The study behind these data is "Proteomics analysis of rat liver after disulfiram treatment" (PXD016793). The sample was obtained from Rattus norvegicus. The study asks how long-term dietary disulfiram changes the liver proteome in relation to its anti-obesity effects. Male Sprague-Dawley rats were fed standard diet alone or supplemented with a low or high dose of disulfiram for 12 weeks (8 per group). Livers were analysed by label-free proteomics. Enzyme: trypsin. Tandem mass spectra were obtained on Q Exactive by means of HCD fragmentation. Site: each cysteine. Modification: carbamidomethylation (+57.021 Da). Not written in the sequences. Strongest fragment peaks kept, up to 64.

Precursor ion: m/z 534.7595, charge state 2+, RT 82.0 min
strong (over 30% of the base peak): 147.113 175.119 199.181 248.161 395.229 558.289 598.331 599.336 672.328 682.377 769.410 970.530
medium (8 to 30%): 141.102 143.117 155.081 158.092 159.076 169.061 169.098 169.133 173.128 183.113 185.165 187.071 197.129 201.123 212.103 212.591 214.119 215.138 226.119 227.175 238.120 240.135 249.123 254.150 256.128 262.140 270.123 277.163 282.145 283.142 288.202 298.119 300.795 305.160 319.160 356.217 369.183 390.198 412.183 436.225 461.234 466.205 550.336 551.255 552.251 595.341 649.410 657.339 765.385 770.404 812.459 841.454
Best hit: [Gln->pyro-Glu]-QWVNPAAGDK
Est. probability: 99%
Next best: none found
Modified residues: cyclisation to pyroglutamate on the N-terminus | Calculated mass: 1067.5036 Da | Matched intensity: 25% | Cleavages seen: 8 of 9 | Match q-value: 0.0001 | Protein: Haptoglobin (Hp, P06866) | Residues: 73-82 | Taxon: Rattus norvegicus | Observed mass: 1067.504 Da | Order taken from the database: Q1-W2
Interpreted peaks: 558.29 y6; 147.11 y1; 672.33 y7; 390.20 y4; 298.12 b2; 270.12 a2; 319.16 y3; 283.14 internal NPA; 461.23 y5; 412.18 internal PAAGD; 240.14 internal PAA; 262.14 y2